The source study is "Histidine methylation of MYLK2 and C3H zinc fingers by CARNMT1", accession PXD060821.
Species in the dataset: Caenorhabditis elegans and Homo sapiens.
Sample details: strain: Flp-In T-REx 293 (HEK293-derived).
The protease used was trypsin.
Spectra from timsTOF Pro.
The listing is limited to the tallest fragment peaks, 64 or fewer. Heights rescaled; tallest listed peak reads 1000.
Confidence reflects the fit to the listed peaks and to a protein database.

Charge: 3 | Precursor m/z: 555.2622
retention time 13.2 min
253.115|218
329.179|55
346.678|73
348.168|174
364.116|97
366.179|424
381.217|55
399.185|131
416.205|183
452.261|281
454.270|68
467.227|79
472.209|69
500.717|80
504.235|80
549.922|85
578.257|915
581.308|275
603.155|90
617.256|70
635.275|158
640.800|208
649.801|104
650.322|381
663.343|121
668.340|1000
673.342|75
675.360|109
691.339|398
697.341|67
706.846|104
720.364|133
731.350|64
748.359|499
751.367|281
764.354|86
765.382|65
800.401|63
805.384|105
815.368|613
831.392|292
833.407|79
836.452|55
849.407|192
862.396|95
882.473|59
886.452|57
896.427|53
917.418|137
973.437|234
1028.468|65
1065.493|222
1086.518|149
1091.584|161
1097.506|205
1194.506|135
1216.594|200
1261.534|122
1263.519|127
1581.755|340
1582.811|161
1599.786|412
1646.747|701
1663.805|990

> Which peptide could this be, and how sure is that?
HDIPDLGTM(ox)SEAKPH, high

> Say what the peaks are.
internal EAK 329.18, b3-H2O 348.17, internal M(ox)SE 364.12, b3 366.18, y3 381.22, y7-H2O++ 399.19, b8-H2O++ 416.21, y4 452.26, b5 578.26, y5 581.31, y12-H2O++ 640.80, y12++ 649.80, y6-H2O 650.32, a6 663.34, y6 668.34, b6 691.34, y13-H2O++ 697.34, a7 720.36, b7 748.36, y7-CH4SO 751.37, y7 815.37, b8-H2O 831.39, b8 849.41, y9 973.44, y10 1086.52, b11-H2O 1194.51

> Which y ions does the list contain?
y3, y4, y5, y6, y7, y9, y10 and y12.

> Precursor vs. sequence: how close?
We calculate m/z 555.2630, so the error is -1.4 ppm.